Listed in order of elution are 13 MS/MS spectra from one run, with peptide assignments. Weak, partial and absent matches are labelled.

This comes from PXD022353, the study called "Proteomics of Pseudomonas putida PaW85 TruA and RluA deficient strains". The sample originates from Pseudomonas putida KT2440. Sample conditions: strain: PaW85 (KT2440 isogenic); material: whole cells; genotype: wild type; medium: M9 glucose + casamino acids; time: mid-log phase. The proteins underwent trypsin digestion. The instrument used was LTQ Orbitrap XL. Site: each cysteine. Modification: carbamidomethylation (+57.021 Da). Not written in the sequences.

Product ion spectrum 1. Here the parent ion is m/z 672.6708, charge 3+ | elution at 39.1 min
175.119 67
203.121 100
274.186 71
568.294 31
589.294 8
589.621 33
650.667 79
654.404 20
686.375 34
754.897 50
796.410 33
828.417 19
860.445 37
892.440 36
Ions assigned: y1 175.119, y2 274.186, y11 2+ 686.375, y12 2+ 754.897, y13 2+ 828.417, y14 2+ 892.440, y14-CH4SO 2+ 860.445, a2 203.121, parent-CH4SO 3+ 650.667
Assignment: MVQM[Oxidation]HANQREEIKEVR isolated at M+2
Estimated probability: 90%
Alternatives: -
Theoretical neutral mass: 2012.9884 Da
Neutral mass: 2014.991 Da (M+2 peak)

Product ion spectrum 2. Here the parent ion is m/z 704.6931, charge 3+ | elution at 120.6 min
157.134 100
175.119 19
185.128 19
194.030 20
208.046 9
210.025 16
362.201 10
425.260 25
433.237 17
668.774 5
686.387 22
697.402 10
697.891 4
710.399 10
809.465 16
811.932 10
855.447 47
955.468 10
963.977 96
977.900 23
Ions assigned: y1 175.119, y3 425.260, y6 710.399, y7 809.465, y13 2+ 697.402, y15 2+ 811.932, y16 2+ 855.447, y18 2+ 963.977, b2 185.128, y18-NH3 2+ 955.468, a2 157.134
Assignment: AIGCSNDGQASLKVVADHIR isolated at M+1
Estimated probability: 90%
Alternatives: -
Theoretical neutral mass: 2110.0589 Da
Neutral mass: 2111.057 Da (M+1 peak)

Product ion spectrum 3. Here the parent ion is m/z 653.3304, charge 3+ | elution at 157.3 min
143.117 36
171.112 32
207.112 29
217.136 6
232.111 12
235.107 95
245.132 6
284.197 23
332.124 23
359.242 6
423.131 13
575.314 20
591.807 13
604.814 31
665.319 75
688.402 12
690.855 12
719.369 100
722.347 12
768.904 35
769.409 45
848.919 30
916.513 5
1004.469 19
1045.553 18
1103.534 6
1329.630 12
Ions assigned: y8 1004.469, y9 1103.534, y11 1329.630, y11 2+ 665.319, y12 2+ 722.347, b2 171.112, b3 284.197, a2 143.117
Assignment: AVLMVNPEVCTGHLNFR isolated at M+1
Estimated probability: 90%
Alternatives: -
Theoretical neutral mass: 1955.9710 Da
Neutral mass: 1956.969 Da (M+1 peak)

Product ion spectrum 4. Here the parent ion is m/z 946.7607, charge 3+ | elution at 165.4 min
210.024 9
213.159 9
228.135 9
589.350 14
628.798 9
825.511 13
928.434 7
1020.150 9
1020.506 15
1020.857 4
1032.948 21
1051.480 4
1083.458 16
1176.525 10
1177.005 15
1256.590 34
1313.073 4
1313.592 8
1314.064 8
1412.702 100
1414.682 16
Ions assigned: y5 589.350, y11 1256.590, y11 2+ 628.798, y18 2+ 1032.948, y19 2+ 1083.458, y20 2+ 1176.525, y23 2+ 1313.073, b2 213.159, y19-CH4SO 2+ 1051.480
Assignment: LVSGEWTGTM[Oxidation]CLTEPHCGTDLGMLR isolated at M+1
Estimated probability: 90%
Alternatives: -
Theoretical neutral mass: 2836.2652 Da
Neutral mass: 2837.260 Da (M+1 peak)

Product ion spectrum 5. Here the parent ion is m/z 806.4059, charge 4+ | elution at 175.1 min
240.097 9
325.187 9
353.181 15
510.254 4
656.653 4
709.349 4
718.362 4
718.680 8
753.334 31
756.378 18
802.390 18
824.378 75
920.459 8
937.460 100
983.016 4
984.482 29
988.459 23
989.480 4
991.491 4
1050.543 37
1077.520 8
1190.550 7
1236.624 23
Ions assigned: y4 510.254, y6 753.334, y7 824.378, y8 937.460, y9 1050.543, y10 1236.624, y12 2+ 718.362, b2-NH3 240.097, b3-NH3 353.181, b17-NH3 2+ 984.482, b18-NH3 2+ 1077.520
Assignment: QQIITADHDQHKEQIAQWLLANETFDK isolated at M+2
Estimated probability: 80%
Alternatives: Q[Deamidated]QIITADHDQHKEQIAQWLLANETFDK isolated at M+1 (confidence 5%); other (confidence 15%)
Neutral mass: 3221.594 Da (M+2 peak)

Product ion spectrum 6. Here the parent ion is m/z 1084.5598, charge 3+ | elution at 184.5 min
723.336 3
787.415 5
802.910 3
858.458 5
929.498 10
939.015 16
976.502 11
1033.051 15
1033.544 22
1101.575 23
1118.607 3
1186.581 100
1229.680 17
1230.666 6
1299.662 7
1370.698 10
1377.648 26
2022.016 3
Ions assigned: y10 1186.581, y11 1299.662, y12 1370.698, y17 2022.016, b7 787.415, b8 858.458, b9 929.498, b11 1101.575, b12 1229.680, b15 2+ 802.910, b18 2+ 976.502, b19 2+ 1033.051, int. PYDYLA 723.336, b19 2+ 13C 1033.544
Assignment: RFGNVNVAATAKPYDYLAIPGQNEWNLTK isolated at M+1
Estimated probability: 90%
Alternatives: -
Theoretical neutral mass: 3249.6571 Da
Neutral mass: 3250.658 Da (M+1 peak)

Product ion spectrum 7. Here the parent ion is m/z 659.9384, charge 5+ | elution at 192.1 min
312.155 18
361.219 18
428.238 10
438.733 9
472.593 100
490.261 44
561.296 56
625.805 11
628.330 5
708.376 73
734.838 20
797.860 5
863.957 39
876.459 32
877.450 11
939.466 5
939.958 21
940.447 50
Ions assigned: y3 361.219, y4 490.261, y5 561.296, y6 708.376, y8 876.459, y8 2+ 438.733, y13 3+ 472.593, y16 2+ 863.957, b8 940.447, b12 2+ 734.838, b16 2+ 939.958, int. PVD 312.155
Assignment: SMVEWHGIPFFHVPVDPKDKAPAFAEVSR isolated at M+2
Estimated probability: 90%
Alternatives: -
Theoretical neutral mass: 3292.6492 Da
Neutral mass: 3294.656 Da (M+2 peak)

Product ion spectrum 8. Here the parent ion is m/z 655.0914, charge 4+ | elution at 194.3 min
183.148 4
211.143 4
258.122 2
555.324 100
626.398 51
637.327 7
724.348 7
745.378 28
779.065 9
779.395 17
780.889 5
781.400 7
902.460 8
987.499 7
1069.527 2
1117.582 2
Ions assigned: y11 2+ 724.348, y12 2+ 780.889, y14 2+ 902.460, y16 2+ 987.499, y18 2+ 1117.582, y18 3+ 745.378, y19 3+ 779.065, y19 3+ 13C 779.395
Assignment: APLTPYAVDKLASEQYLDFYRR isolated at M+1
Estimated probability: 85%
Alternatives: other (confidence 15%)
Theoretical neutral mass: 2615.3384 Da
Neutral mass: 2616.336 Da (M+1 peak)

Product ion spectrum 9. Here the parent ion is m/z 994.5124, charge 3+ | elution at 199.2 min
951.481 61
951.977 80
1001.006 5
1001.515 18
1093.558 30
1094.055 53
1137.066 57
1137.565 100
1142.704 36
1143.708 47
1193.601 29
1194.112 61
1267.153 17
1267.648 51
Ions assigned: y18 2+ 951.481, y19 2+ 1001.006, y21 2+ 1093.558, y22 2+ 1137.066, y23 2+ 1193.601, y24 2+ 1267.153, y18 2+ 13C 951.977, y19 2+ 13C 1001.515, y21 2+ 13C 1094.055, y22 2+ 13C 1137.565, y23 2+ 13C 1194.112, y24 2+ 13C 1267.648
Assignment: AGGFLFLSGQVPMSASGEVVRGDIQAQTR isolated at M+3
Estimated probability: 30%
Alternatives: AGGFLFLSGQVPMSAGGEVVRGDIQTQTR isolated at M+3 (confidence 25%); other (confidence 45%)
Neutral mass: 2980.515 Da (M+3 peak)

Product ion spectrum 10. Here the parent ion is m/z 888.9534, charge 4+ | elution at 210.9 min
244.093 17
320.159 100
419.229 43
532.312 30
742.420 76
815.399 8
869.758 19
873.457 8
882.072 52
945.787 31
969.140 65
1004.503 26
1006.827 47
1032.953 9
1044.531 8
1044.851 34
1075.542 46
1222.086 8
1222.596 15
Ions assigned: y6 742.420, y7 873.457, y8 1004.503, y9 1075.542, y23 2+ 1222.086, y27 3+ 969.140, y28 3+ 1006.827, y29 3+ 1044.531, b3 320.159, b4 419.229, b5 532.312, y23 2+ 13C 1222.596
Assignment: GYVVLIADLYGQSVRPSNADEAGVAMMPLKNDR isolated at M+3
Estimated probability: 65%
Alternatives: GYVVLIADLYGRSVRPSNADEAGAAMMPLKNDR isolated at M+3 (confidence 15%); other (confidence 20%)
Neutral mass: 3551.784 Da (M+3 peak)

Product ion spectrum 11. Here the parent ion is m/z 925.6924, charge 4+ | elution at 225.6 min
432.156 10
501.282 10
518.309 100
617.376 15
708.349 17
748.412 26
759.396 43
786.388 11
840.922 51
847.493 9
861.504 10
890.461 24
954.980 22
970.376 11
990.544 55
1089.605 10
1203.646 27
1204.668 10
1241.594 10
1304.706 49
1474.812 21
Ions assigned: y7 847.493, y14 2+ 759.396, y15 2+ 840.922, y16 2+ 890.461, y17 2+ 954.980, y22 2+ 1241.594, b6 708.349
Assignment: AVFGFWPANQVDDDDIEVYGEDGQALATLHHLR isolated at M+1
Estimated probability: 55%
Alternatives: other (confidence 45%)
Neutral mass: 3698.740 Da (M+1 peak)

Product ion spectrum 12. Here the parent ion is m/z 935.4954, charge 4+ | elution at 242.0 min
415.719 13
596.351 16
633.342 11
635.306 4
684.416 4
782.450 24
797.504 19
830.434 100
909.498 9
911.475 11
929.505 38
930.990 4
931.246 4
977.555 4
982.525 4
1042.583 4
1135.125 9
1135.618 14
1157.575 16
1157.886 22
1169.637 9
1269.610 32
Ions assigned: y5 596.351, y7 782.450, y9 982.525, y12 1269.610, y12 2+ 635.306, b6 684.416, b7 797.504, b18 2+ 977.555, b21 2+ 1135.125, b22-H2O 2+ 1169.637, parent-NH3 4+ 930.990, parent-NH3 4+ 13C 931.246, b21 2+ 13C 1135.618
Assignment: FRPGLLLLSEGDATLEKISLDSLGDDAESVHQLAK isolated at M+1
Estimated probability: 60%
Alternatives: other (confidence 40%)
Neutral mass: 3737.952 Da (M+1 peak)

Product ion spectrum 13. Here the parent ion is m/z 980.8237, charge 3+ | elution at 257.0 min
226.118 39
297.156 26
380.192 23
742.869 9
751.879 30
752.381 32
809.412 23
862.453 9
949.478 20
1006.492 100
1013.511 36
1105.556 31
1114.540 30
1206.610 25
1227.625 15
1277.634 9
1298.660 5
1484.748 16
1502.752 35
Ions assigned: y7 862.453, y8 949.478, y9 1006.492, y10 1105.556, y11 1206.610, y12 1277.634, y14 1502.752, y14 2+ 751.879, y14-H2O 1484.748, y14-H2O 2+ 742.869, y21-H2O 2+ 1114.540, int. PQ 226.118, int. PQA 297.156, y14 2+ 13C 752.381
Assignment: VSM[Oxidation]DMLSIDLTDVPQATVGSPVEFWGK isolated at M+2
Estimated probability: 45%
Alternatives: VSMDM[Oxidation]LSIDLTDVPQATVGSPVEFWGK isolated at M+2 (confidence 45%)
Neutral mass: 2939.449 Da (M+2 peak)